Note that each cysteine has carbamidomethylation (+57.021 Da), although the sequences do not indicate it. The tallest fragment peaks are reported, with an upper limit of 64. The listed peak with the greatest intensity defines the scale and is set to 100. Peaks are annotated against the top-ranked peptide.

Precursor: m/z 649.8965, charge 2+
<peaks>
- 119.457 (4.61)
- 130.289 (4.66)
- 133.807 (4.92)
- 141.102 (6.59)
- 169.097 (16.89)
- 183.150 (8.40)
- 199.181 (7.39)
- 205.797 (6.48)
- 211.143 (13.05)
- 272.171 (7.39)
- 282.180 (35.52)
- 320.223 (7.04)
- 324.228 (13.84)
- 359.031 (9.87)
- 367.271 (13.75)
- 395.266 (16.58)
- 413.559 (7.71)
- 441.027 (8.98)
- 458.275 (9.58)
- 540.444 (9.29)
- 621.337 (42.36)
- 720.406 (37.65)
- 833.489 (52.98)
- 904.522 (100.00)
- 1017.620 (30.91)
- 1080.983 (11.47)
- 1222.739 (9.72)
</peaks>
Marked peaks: a_2 (141.102); b_2 (169.097); int. PL-CO (183.150); int. PL (211.143); y_2 (272.171); b_3 (282.180); int. PLI (324.228); a_4 (367.271); b_4 (395.266); y_4 (458.275); y_5 (621.337); y_6 (720.406); y_7 (833.489); y_8 (904.522); y_9 (1017.620)
Best candidate: APLIALVYSVPR (99%)
PTMs: none | Elemental formula: C62H103N15O15 | Theoretical neutral mass: 1297.7758 Da | Precursor error: +2.0 ppm | Backbone bonds with an ion: 8 of 11 | Protein's organism: Homo sapiens | Neutral mass: 1297.778 Da | Stretches of unproven order: A1-P2, S9-V10, P11-R12

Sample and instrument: Source organism: Homo sapiens. The data were collected using HCD fragmentation.